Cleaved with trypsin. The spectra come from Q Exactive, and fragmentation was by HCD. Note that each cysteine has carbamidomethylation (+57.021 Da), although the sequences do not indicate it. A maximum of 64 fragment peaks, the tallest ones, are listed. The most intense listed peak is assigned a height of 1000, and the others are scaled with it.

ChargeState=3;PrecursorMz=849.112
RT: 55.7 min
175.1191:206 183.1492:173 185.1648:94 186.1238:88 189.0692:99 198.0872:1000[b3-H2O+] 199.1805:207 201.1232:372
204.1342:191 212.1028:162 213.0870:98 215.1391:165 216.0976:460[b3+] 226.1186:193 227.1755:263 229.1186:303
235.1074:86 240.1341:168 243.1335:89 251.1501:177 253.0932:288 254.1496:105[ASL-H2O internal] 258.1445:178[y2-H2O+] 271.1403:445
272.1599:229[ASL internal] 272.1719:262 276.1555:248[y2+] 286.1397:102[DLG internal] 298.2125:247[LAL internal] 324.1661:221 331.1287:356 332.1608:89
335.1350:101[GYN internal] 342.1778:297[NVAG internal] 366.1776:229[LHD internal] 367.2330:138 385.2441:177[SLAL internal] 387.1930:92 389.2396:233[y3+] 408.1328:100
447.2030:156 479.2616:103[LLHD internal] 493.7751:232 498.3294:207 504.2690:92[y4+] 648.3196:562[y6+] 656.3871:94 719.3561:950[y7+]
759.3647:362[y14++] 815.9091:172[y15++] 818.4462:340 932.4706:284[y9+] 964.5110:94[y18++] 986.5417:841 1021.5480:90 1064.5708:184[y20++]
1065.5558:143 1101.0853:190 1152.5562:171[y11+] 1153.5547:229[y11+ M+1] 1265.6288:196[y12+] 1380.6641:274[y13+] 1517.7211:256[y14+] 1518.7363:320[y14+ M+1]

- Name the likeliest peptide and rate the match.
  GTGMASLALLLHDLGYNVAGSDIEK
Conf.: 90%